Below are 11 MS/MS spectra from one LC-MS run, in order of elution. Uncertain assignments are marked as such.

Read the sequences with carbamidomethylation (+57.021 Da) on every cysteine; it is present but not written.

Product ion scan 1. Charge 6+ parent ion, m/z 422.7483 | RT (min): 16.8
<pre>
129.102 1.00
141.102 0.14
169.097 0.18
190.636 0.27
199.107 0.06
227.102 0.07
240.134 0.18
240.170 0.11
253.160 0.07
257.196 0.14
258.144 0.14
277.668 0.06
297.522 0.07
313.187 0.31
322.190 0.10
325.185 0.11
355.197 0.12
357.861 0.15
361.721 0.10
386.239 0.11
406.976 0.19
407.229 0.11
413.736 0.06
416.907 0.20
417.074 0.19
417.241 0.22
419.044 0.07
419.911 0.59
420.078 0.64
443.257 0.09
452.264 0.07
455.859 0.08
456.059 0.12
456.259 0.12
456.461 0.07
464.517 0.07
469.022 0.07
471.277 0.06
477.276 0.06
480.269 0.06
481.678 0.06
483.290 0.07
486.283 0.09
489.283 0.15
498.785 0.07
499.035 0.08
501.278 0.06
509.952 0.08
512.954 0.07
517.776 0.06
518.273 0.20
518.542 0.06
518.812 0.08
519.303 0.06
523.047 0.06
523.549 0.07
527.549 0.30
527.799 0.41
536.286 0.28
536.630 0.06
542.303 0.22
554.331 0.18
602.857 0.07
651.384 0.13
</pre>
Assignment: not identified

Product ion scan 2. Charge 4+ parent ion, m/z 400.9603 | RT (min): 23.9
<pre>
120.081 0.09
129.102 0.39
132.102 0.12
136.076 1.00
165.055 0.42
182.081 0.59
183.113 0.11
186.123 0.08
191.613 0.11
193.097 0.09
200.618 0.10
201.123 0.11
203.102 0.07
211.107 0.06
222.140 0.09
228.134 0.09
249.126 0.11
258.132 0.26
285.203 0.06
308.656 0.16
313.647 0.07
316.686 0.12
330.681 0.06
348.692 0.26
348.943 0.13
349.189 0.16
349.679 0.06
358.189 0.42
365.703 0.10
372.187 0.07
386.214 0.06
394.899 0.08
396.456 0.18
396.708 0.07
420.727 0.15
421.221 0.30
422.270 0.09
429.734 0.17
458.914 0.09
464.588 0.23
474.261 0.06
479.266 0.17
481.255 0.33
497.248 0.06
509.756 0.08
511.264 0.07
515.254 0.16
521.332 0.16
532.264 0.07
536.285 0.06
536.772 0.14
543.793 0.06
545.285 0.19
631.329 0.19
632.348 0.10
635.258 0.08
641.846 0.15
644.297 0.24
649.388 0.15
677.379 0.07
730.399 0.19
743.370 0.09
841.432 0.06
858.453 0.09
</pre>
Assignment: no reliable match

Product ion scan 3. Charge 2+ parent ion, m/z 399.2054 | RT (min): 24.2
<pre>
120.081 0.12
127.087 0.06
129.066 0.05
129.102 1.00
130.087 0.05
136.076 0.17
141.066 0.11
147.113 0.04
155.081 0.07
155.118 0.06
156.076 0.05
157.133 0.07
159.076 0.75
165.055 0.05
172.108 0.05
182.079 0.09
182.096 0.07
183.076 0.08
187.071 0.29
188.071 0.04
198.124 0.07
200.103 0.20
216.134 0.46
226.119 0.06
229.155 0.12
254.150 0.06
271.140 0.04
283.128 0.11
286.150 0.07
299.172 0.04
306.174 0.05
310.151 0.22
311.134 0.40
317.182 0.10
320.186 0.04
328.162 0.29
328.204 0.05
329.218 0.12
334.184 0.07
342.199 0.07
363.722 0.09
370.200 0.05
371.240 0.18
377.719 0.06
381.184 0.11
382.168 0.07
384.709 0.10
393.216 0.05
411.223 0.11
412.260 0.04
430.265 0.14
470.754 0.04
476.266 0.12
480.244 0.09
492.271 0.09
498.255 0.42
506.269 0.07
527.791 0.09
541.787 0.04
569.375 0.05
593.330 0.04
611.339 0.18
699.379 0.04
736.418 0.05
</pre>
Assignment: DAISKTY (prob. 90%)
Molecular formula: C35H56N8O13
Share of listed intensity explained: 33%
Bonds covered: 5 of 6
Protein's organism: Homo sapiens
Peak assignments: immonium Y (136.08) | a2 (159.08) | y1 (182.08) | b2 (187.07) | y2 (283.13) | SKT-H2O internal (299.17) | y5++ (306.17) | SKT internal (317.18) | ISK internal (329.22) | y3-H2O (393.22) | y3 (411.22) | ISKT internal (430.27) | y4-H2O (480.24) | y4 (498.26) | y5-H2O (593.33) | y5 (611.34)

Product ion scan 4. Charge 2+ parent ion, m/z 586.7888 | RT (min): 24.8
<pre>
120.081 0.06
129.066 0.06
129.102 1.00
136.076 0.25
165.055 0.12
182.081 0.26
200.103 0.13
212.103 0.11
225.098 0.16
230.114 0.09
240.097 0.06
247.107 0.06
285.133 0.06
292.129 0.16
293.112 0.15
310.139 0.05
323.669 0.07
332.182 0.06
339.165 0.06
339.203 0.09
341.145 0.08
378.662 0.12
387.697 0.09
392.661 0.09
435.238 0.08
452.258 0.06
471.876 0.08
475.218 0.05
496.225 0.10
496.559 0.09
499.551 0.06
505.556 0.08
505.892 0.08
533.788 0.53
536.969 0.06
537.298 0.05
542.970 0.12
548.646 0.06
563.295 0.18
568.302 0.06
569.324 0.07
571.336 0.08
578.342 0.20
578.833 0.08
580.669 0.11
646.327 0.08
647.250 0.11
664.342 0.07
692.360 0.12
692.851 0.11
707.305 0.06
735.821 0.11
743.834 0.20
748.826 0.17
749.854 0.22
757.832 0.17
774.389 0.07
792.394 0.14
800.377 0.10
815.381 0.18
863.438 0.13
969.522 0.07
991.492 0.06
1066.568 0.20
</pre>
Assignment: SHPIQTQAQY (prob. 99%)
Molecular formula: C51H77N15O17
Share of listed intensity explained: 26%
Bonds covered: 7 of 9
Protein's organism: Homo sapiens
Peak assignments: immonium Y (136.08) | y1 (182.08) | b2 (225.10) | y2-H2O (292.13) | y2-NH3 (293.11) | y2 (310.14) | b6-H2O++ (323.67) | PIQ internal (339.20) | b7-H2O++ (387.70) | b4 (435.24) | b5 (563.30) | b6-H2O (646.33) | b6 (664.34) | b7-H2O (774.39) | b7 (792.39) | b8 (863.44) | b9 (991.49)

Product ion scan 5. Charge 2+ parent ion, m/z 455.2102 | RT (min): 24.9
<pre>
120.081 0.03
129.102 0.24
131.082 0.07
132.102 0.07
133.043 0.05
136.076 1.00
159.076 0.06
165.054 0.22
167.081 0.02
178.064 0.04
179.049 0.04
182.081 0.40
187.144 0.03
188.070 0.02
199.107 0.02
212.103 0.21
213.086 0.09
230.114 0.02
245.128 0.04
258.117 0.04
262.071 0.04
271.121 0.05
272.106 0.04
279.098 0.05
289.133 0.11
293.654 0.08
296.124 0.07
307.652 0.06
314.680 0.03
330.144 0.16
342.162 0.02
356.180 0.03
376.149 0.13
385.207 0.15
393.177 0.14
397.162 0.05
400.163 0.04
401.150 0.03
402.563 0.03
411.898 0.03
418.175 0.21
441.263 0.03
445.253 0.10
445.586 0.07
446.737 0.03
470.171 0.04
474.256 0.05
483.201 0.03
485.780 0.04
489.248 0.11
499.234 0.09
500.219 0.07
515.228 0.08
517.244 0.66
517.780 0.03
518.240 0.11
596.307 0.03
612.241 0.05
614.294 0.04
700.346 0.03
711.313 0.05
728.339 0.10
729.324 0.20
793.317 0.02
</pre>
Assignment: CKEVPNY (prob. 90%)
Molecular formula: C39H60N10O13S
Share of listed intensity explained: 59%
Bonds covered: 5 of 6
Protein's organism: Homo sapiens
Peak assignments: a1 (133.04) | immonium Y (136.08) | y1 (182.08) | PN internal (212.10) | b2-H2O (271.12) | b2-NH3 (272.11) | y2-NH3 (279.10) | b2 (289.13) | y2 (296.12) | b5++ (307.65) | y3-NH3 (376.15) | y3 (393.18) | b3-H2O (400.16) | b3-NH3 (401.15) | b3 (418.18) | a4 (489.25) | b4-H2O (499.23) | b4-NH3 (500.22) | b4 (517.24) | b5 (614.29) | a6 (700.35) | b6-NH3 (711.31) | b6 (728.34)

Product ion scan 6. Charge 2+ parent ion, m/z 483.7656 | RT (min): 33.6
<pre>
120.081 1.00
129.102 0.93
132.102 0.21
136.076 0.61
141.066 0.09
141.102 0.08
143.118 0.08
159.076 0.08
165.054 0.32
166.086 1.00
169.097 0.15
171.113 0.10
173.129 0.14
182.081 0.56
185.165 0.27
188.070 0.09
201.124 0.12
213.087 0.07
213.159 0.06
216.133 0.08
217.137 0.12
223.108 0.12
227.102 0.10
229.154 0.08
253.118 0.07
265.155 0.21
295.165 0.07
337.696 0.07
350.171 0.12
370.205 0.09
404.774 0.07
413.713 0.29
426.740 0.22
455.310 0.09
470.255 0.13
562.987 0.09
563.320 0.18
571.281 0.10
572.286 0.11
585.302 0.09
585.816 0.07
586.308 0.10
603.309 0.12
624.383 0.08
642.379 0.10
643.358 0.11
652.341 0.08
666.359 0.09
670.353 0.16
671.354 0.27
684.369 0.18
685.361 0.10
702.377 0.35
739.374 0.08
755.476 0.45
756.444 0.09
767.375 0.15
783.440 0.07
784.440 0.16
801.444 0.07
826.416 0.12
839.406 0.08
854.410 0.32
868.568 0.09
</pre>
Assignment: SKQASTVVF (prob. 85%) or anything else (prob. 15%)
Molecular formula: C43H71N11O14
Share of listed intensity explained: 27%
Bonds covered: 4 of 8
Protein's organism: Homo sapiens
Peak assignments: immonium F (120.08) | y1 (166.09) | b2 (216.13) | y2 (265.16) | b6-H2O (585.30) | b6 (603.31) | b7-H2O (684.37) | b7 (702.38) | b8-H2O (783.44) | b8 (801.44)

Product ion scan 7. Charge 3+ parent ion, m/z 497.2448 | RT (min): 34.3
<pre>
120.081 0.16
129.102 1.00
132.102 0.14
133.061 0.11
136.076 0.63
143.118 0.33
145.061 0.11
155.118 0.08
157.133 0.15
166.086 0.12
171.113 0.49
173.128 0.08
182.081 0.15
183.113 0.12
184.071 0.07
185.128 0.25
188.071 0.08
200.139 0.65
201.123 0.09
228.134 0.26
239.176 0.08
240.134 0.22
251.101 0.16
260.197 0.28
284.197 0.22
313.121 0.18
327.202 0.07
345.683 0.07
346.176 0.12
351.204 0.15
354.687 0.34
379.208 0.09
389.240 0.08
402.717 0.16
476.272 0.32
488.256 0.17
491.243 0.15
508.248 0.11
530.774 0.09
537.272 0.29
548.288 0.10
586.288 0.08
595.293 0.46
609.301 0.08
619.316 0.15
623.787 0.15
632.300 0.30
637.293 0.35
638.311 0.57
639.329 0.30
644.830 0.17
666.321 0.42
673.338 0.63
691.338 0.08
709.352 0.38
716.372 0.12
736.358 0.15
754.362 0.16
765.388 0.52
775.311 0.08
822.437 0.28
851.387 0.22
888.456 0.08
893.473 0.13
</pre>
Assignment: AGLHEEVDYSEKL (prob. 99%)
Molecular formula: C65H100N16O24
Share of listed intensity explained: 21%
Bonds covered: 9 of 12
Protein's organism: Homo sapiens
Peak assignments: y1 (132.10) | immonium Y (136.08) | y2 (260.20) | b4 (379.21) | y3 (389.24) | y4 (476.27) | precursor-H2O+++ (491.24) | b5 (508.25) | a6 (609.30) | b6 (637.29) | y5 (639.33) | b7 (736.36) | y6 (754.36) | b8 (851.39)

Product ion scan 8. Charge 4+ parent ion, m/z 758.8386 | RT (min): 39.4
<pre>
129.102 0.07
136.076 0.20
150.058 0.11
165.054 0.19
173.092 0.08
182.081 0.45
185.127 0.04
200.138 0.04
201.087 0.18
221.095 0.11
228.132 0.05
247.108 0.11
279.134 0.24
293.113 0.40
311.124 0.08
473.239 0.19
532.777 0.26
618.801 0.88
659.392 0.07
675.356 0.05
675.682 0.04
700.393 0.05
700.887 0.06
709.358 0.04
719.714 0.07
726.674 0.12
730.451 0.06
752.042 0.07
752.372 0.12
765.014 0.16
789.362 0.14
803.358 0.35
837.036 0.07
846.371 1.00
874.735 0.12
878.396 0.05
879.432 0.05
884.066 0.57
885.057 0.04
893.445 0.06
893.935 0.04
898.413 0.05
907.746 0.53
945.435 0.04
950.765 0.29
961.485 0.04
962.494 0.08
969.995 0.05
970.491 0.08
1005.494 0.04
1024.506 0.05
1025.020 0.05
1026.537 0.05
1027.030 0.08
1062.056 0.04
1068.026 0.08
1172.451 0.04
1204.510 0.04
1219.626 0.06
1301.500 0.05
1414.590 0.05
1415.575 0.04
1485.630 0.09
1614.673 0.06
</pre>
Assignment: none found

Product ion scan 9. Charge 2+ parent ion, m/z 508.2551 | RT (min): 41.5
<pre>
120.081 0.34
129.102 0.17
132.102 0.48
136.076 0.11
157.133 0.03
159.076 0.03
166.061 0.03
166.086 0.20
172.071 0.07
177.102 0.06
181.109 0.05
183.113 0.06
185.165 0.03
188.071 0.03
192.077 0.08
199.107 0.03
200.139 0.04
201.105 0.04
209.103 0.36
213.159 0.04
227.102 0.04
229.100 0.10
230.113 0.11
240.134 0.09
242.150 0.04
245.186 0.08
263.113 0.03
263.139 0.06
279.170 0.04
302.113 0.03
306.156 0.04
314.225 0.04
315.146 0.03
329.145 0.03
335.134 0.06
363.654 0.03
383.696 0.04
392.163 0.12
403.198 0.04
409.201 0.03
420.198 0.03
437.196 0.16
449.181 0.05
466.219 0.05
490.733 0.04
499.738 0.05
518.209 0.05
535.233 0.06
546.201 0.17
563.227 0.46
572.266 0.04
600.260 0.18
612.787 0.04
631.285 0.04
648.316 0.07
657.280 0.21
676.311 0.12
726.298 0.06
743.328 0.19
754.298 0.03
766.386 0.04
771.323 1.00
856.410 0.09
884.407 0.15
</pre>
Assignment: AHPMYGNIL (prob. 98%)
Molecular formula: C46H70N12O12S
Share of listed intensity explained: 63%
Bonds covered: 7 of 8
Protein's organism: Homo sapiens
Peak assignments: y1 (132.10) | immonium Y (136.08) | GN internal (172.07) | a2 (181.11) | PM-CO internal (201.11) | b2 (209.10) | PM internal (229.10) | y2 (245.19) | b3 (306.16) | b6++ (329.15) | YGN internal (335.13) | PMY internal (392.16) | a4 (409.20) | b4 (437.20) | precursor-NH3++ (499.74) | PMYGN internal (563.23) | a5 (572.27) | b5 (600.26) | b6 (657.28) | PMYGNI internal (676.31) | a7 (743.33) | b7-NH3 (754.30) | b7 (771.32) | a8 (856.41) | b8 (884.41)

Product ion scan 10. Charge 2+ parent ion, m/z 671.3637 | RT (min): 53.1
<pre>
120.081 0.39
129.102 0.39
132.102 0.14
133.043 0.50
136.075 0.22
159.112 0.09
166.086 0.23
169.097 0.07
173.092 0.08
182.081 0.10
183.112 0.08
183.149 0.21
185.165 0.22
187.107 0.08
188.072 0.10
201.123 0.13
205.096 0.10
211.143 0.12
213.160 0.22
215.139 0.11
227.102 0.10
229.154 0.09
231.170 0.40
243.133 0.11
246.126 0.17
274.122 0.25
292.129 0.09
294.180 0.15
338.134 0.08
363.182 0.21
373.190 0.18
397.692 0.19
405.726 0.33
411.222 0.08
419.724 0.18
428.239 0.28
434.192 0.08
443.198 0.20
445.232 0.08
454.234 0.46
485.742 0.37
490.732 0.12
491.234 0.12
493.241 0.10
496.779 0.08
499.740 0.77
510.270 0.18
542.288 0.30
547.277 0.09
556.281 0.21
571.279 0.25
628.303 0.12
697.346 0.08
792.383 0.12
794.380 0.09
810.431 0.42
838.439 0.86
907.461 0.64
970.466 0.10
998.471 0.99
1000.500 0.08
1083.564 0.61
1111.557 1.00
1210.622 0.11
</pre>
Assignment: LERGDGPICLVL (prob. 99%)
Molecular formula: C58H100N16O18S
Share of listed intensity explained: 48%
Bonds covered: 8 of 11
Peak assignments: y1 (132.10) | immonium C(cam) (133.04) | y2-H2O (213.16) | a2 (215.14) | y2 (231.17) | b2 (243.13) | b7++ (363.18) | CLV internal (373.19) | b8++ (419.72) | b9-H2O++ (490.73) | b9-H2O++ isotope (491.23) | b9++ (499.74) | b10-H2O++ (547.28) | b10++ (556.28) | b5 (571.28) | b6 (628.30) | b8 (838.44) | b9 (998.47) | a10 (1083.56) | b10 (1111.56) | b11 (1210.62)

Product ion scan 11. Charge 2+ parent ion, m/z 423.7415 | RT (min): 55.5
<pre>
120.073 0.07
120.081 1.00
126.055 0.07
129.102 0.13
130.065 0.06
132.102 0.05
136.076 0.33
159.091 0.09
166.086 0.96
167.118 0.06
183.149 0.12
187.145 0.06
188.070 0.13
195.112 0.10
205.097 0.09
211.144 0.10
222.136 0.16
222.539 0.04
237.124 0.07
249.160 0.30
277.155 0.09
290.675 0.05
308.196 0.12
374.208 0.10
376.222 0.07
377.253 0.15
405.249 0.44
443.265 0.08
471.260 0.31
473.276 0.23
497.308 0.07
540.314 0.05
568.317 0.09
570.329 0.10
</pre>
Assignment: YIPPPIF (prob. 80%) or anything else (prob. 20%)
Peak assignments: immonium F (120.08) | immonium Y (136.08) | y1 (166.09) | PP-CO internal (167.12) | IP-CO internal (183.15) | PP internal (195.11) | IP internal (211.14) | a2 (249.16) | b2 (277.16) | IPP internal (308.20) | b3 (374.21) | y3 (376.22) | IPPP internal (405.25) | a4 (443.27) | b4 (471.26) | y4 (473.28) | b5 (568.32) | y5 (570.33)

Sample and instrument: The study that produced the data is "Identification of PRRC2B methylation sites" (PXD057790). The sample originates from Homo sapiens. The study asks whether arginines in the RG-rich regions of the human RNA-binding protein PRRC2B are methylated. HA-tagged PRRC2B was immunoprecipitated from transfected HEK 293T cells, digested with chymotrypsin and analysed by LC-MS/MS to map methylated arginines. Experimental condition: strain: HEK 293T; extract: chymotrypsin digest. The protease here was chymotrypsin. Mass spectrometer Q Exactive, fragmentation HCD.